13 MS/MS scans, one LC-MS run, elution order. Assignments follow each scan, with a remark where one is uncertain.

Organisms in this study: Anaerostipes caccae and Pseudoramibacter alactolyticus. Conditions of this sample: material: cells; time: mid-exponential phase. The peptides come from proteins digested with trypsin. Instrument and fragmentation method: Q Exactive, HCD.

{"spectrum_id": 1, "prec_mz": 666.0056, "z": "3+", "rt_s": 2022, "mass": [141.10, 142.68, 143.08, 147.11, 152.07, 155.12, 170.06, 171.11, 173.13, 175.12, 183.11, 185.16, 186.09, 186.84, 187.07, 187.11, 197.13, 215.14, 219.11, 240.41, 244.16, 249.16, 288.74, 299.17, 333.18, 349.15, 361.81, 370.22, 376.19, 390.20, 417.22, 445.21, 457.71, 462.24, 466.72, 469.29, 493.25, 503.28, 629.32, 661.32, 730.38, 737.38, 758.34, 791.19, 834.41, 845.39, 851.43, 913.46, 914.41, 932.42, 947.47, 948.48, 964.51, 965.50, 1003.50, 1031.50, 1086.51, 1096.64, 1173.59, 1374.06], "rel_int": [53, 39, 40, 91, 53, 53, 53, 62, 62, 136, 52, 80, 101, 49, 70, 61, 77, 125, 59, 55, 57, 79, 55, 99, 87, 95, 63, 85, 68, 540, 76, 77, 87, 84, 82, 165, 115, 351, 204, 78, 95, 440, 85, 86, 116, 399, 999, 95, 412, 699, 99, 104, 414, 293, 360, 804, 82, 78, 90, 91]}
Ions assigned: y1 +K 147.11; y3 +GE 333.18; y4 +G 390.20; y5 +I 503.28; y7 +AY 737.38; y8 +N 851.43; y9 +I 964.51; y17++ 948.48; b3 +VRN 370.22; b4 +V 469.29; b5 +C(cam) 629.32; b7 +TD 845.39; b8 +S 932.42; b8++ 466.72; b9 +V 1031.50; y8-NH3 834.41; b8-H2O 914.41; b8-H2O++ 457.71; a9 1003.50; internal IG 171.11; internal NA 186.09; internal GE 187.07; internal SV 187.11; internal INA 299.17; internal NAY 349.15; internal INAY 462.24
Call: VRNVC(cam)TDSVINAYIGGEK via the M+1 peak
ID confidence: almost certain
Calculated monoisotopic mass: 1993.9891 Da | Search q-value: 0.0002 | Protein match: Pyridine nucleotide-disulfide oxidoreductase (HMP0721_2297, E6MJW2) | Residues the ladder does not order: R2-N3, T6-D7, A12-Y13, G16-E17

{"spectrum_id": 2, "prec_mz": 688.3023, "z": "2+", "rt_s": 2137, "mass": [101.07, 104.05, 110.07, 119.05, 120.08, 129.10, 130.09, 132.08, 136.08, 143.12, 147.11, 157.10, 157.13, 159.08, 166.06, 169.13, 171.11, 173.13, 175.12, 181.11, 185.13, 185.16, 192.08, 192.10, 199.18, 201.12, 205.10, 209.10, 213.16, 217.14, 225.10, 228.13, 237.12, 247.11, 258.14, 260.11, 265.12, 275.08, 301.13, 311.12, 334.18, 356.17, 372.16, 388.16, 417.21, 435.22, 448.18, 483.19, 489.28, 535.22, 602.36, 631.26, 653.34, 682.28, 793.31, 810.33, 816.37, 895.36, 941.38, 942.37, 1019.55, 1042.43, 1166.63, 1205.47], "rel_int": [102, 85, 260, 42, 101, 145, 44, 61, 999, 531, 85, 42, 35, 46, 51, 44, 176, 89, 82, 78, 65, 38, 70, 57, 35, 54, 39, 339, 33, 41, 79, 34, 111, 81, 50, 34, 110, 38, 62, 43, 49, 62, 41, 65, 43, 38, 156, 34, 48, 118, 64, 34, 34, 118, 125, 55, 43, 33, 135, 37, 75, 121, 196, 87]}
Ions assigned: y2 +YE 311.12; y3 +H 448.18; y4 +S 535.22; y5 +F 682.28; y6 +Q 810.33; y7 +M 941.38; y8 +T 1042.43; y9 +Y 1205.47; b2 +GI 171.11; b3 +Y 334.18; b4 +T 435.22; y6-NH3 793.31; b4-H2O 417.21; a2 143.12; internal SH 225.10; internal YT-CO 237.12; internal YT-H2O 247.11; internal MQ 260.11; internal YT 265.12; internal HY 301.13; internal FSH 372.16; internal SHY 388.16; immonium Q 101.07; immonium M 104.05; immonium H 110.07; immonium F 120.08; immonium Y 136.08
Call: GIYTMQFSHYE
ID confidence: almost certain
Calculated monoisotopic mass: 1374.5914 Da | Protein match: Elongation factor G (fusA, E6MHN5) | Residues the ladder does not order: G1-I2, Y10-E11

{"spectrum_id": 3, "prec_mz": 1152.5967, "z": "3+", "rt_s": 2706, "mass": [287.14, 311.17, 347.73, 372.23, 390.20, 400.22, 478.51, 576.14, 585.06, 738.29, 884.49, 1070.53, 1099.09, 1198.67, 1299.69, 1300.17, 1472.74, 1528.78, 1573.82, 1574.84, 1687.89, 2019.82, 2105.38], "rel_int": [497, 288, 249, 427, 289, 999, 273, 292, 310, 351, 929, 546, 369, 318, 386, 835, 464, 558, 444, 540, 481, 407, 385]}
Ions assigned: y3 +DQK 390.20; y8 884.49; y10 +GE 1070.53; y14 1573.82; y23++ 1299.69; b4 400.22; b3-H2O 311.17; a4 372.23; internal TNA 287.14; y14 isotope 1574.84
Call: ITNALNETPDEAEEIKIEFVKGEPVAINDQK via the M+1 peak
ID confidence: about even
Not ruled out: ITNALN(deam)ETPDEAEEIKIEFVKGEPVAINDQK [less likely]
Either deamidation, or the instrument picked a heavier isotope.

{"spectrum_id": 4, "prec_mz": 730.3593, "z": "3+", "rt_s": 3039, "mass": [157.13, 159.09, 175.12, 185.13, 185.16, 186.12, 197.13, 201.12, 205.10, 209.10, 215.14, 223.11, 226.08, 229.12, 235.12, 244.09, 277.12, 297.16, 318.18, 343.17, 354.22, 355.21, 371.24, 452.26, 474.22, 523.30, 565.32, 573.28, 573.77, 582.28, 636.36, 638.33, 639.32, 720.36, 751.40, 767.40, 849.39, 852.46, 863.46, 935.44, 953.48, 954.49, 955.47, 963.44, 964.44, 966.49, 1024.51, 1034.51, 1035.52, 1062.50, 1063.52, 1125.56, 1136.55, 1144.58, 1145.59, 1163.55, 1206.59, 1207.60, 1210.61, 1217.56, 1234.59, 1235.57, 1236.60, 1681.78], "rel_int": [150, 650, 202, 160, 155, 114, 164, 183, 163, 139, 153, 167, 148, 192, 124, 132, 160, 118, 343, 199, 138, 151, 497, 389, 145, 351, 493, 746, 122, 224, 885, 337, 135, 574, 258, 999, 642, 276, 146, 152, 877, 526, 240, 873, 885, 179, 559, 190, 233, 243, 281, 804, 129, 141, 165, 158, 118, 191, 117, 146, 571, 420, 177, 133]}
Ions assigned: y1 +R 175.12; y3 +PV 371.24; y3++ 186.12; y5 +GH 565.32; y6 +A 636.36; y7 +M 767.40; y8 +W 953.48; y9 +A 1024.51; y10 +T 1125.56; b3 +RAD 343.17; b4 +M 474.22; b5 +V 573.28; b6 +F 720.36; b7 +E 849.39; b8 +N 963.44; b9 +V 1062.50; b10 +T 1163.55; b10++ 582.28; b11 +A 1234.59; y3-NH3 354.22; y11-NH3 1207.60; b10-NH3++ 573.77; b11-NH3 1217.56; a8 935.44; a9 1034.51; a11 1206.59; internal PV 197.13; internal VT 201.12; internal EN-H2O 226.08; internal HP 235.12; internal EN 244.09; internal FE 277.12; immonium W 159.09; b8 isotope 964.44; a9 isotope 1035.52; b9 isotope 1063.52
Call: RADMVFENVTAWMAGHPVR via the M+2 peak
ID confidence: almost certain
Calculated monoisotopic mass: 2186.0513 Da | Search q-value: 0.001 | Protein match: 4-phosphoerythronate dehydrogenase (pdxB, E6MDT0) | Residues the ladder does not order: R1-D3, G15-H16, P17-V18

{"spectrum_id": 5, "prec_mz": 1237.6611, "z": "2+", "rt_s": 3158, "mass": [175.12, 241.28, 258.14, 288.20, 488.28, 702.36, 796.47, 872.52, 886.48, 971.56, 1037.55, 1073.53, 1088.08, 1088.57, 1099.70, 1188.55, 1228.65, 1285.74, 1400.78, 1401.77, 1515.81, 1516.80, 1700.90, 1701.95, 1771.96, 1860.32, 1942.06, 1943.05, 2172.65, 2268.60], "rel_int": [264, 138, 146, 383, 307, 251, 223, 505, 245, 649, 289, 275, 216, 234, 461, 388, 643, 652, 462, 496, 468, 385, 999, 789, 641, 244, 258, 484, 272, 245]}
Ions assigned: y1 +R 175.12; y2 +L 288.20; y4 +AE 488.28; y8 872.52; y10 +KV 1099.70; y12 +GE 1285.74; y13 +D 1400.78; y14 +D 1515.81; y16 +GK 1700.90; y17 +A 1771.96; y17++ 886.48; y19 +GL 1942.06; b7 702.36; b11 1073.53; b12 +D 1188.55; prec-NH3++ 1228.65; y19 isotope 1943.05
Call: IADTMGLAGKDDGEKVASLIAELR via the M+1 peak
ID confidence: highly likely
Calculated monoisotopic mass: 2472.2894 Da | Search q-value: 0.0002 | Protein match: Alcohol dehydrogenase, iron-dependent (HMP0721_2053, E6MJ68) | Residues the ladder does not order: I1-M5, G6-L7, G9-K10, G13-E14, K15-V16, A17-I20, A21-E22

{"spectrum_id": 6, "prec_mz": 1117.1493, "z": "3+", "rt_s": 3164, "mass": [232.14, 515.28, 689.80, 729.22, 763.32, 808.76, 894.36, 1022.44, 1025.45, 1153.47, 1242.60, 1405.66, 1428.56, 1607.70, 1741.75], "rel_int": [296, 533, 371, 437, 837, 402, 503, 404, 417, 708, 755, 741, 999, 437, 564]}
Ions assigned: y2 +GR 232.14; y7 763.32; y8 +M 894.36; y9 +Q 1022.44; y10 +M 1153.47; y13 +GSM 1428.56; y16 +AEL 1741.75; b16 1607.70
Call: NAETDKGGVTEN(deam)GYGIAELGSMMQMSDDVDGR via the M+1 peak
ID confidence: about even
Not ruled out: N(deam)AETDKGGVTENGYGIAELGSMMQMSDDVDGR via the M+1 peak [less likely]

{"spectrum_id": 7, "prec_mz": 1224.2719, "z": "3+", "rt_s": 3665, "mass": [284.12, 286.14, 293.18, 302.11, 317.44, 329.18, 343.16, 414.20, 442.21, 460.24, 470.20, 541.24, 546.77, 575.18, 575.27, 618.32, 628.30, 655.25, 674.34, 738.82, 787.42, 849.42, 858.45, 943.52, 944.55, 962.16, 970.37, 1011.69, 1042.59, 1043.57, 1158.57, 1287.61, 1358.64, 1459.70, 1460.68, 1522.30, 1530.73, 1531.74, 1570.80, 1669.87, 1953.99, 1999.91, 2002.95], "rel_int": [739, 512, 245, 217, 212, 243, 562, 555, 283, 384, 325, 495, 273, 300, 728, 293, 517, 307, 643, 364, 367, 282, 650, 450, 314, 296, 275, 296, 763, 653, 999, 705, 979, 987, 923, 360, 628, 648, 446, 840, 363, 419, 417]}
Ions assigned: y4 460.24; y5 +D 575.27; y6 +V 674.34; y7 +I 787.42; y8 +A 858.45; y11 +DNA 1158.57; y12 +E 1287.61; y13 +A 1358.64; y14 +T 1459.70; y15 +A 1530.73; y19 1999.91; b3 +AVD 286.14; b5 +AG 414.20; b7 +VD 628.30; b15 1570.80; b16 +V 1669.87; internal PAD 284.12; internal DW 302.11; internal VDAG 343.16; internal PADWA 541.24; y15 isotope 1531.74
Call: AVDAGVDPTILKQFDVPADWATAEDNAAIVDTDPK via the M+2 peak
ID confidence: highly likely
Calculated monoisotopic mass: 3667.7894 Da | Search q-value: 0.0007 | Protein match: Pyruvate:ferredoxin oxidoreductase (nifJ, E6MEU9) | Residues the ladder does not order: A1-D3, A4-G5, V6-D7, P8-D15, P17-W20, D25-A27, T32-K35

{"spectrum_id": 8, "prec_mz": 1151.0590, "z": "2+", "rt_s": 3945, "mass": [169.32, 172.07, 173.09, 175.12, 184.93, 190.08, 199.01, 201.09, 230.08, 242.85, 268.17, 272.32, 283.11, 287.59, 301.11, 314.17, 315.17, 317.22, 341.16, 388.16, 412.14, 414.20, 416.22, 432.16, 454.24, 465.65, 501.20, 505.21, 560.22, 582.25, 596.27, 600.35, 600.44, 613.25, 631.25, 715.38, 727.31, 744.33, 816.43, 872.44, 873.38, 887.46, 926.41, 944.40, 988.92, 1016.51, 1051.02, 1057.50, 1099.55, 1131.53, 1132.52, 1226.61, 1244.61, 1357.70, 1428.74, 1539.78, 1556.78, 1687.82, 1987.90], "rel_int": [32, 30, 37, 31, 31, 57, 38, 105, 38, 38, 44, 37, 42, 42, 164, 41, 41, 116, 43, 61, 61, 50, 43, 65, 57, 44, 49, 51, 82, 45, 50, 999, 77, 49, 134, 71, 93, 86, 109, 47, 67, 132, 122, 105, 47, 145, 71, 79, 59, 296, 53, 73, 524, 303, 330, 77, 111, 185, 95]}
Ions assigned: y3 +GIK 317.22; y5 +PW 600.35; y6 +D 715.38; y7 +T 816.43; y8 +A 887.46; y9 +E 1016.51; y10 +D 1131.53; y11 +L 1244.61; y12 +I 1357.70; y13 +A 1428.74; y14 +Q 1556.78; y15 +M 1687.82; y19++ 1051.02; b2 +EA 201.09; b3 +I 314.17; b8 873.38; b9 +A 944.40; b10 +I 1057.50; y11-H2O 1226.61; y14-NH3 1539.78; b6-H2O 596.27; b7-H2O 727.31; b9-H2O 926.41; a2 173.09; internal N(deam)GQ 301.11; internal PWG 341.16; internal QMQ 388.16; internal IN(deam)GQ 414.20; internal N(deam)GQM 432.16; internal PWGI 454.24
Call: EAIN(deam)GQMQAILDEATDPWGIK
ID confidence: highly likely
Calculated monoisotopic mass: 2300.0995 Da | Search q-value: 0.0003 | Protein match: SPFH/Band 7/PHB domain protein (HMP0721_1472, E6MHI7) | Residues the ladder does not order: E1-A2, N4-Q6, P17-W18, G19-K21

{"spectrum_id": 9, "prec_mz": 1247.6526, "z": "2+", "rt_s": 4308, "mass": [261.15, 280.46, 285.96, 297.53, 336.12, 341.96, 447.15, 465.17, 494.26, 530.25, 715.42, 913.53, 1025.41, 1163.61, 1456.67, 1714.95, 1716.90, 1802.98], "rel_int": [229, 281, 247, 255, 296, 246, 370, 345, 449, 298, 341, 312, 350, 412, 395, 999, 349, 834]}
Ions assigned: y4 494.26; y11 1163.61; y16 1714.95; b3 +YGD 336.12; b4 +E 465.17; b4-H2O 447.15
Call: YGDEVQSPVIELGTADILVAFEK via the M+1 peak
ID confidence: about even

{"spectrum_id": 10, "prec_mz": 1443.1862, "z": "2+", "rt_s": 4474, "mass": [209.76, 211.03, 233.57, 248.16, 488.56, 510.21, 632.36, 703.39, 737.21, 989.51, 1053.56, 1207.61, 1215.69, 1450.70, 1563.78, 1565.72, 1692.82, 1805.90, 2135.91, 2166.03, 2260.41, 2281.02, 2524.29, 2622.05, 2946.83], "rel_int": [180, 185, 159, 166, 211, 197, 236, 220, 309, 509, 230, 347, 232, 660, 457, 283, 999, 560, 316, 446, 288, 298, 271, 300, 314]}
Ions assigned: y6 703.39; y9 +SAQ 989.51; y11 +AF 1207.61; y13 +NE 1450.70; y14 +L 1563.78; y15 +E 1692.82; y16 +I 1805.90
Call: TGLSMDDMDLIELNEAFSAQALAC(cam)IR via the M+1 peak
ID confidence: highly likely
Calculated monoisotopic mass: 2883.3453 Da | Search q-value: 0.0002 | Protein match: Acetyl-CoA acetyltransferase (HMP0721_1667, E6MHW2) | Residues the ladder does not order: T1-L10, N14-E15, A16-F17, S18-Q20, A21-R26

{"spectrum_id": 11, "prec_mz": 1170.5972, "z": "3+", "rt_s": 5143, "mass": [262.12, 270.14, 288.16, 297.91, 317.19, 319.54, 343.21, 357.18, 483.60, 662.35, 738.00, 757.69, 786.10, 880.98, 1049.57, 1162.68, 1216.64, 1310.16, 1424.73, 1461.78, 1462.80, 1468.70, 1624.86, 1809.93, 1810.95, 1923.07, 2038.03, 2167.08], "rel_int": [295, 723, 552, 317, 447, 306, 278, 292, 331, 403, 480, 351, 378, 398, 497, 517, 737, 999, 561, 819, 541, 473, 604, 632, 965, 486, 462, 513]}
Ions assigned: y3 +AAR 317.19; y9 1049.57; y10 +L 1162.68; y13 +GEL 1461.78; y14 +Y 1624.86; y16 +GQ 1809.93; y24++ 1310.16; b3 +TSV 288.16; b6 +INF 662.35; b3-H2O 270.14; internal NF 262.12; y16 isotope 1810.95
Call: TSVINFNNPDAAVENLGQYGELLLQTFKDAAR via the M+1 peak
ID confidence: more likely than not
Not ruled out: TSVINFNN(deam)PDAAVENLGQYGELLLQTFKDAAR [less likely]
Either deamidation, or the instrument picked a heavier isotope.

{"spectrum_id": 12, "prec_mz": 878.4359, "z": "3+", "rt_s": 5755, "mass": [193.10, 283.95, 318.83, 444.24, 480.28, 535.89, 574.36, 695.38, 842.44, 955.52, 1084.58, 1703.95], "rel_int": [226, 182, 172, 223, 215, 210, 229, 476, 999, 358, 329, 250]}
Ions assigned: y4 480.28; y7 +GGT 695.38; y8 +F 842.44; y9 +I 955.52; a2 193.10
Call: GYASDMALEVVNDALQIFGGTGYLK via the M+1 peak
ID confidence: less likely
Not ruled out: GYASDMALEVVNDALQ(deam)IFGGTGYLK [less likely]; GYASDMALEVVN(deam)DALQIFGGTGYLK [less likely]
Either deamidation, or the instrument picked a heavier isotope.

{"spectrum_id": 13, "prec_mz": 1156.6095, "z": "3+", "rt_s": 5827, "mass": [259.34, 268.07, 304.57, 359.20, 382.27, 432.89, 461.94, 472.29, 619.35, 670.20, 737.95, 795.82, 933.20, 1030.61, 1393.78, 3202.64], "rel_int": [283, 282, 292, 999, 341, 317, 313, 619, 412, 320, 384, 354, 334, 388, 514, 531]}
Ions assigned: y3 +PSR 359.20; y4 +I 472.29; y5 +F 619.35; y9 1030.61; y12 +LSY 1393.78
Call: FLDWEDPQ(deam)KIITTSVEGLLSYNALLFIPSR via the M+1 peak
ID confidence: less likely
Not ruled out: FLDWEDPQKIITTSVEGLLSYNALLFIPSR via the M+2 peak [less likely]
Either deamidation, or the instrument picked a heavier isotope.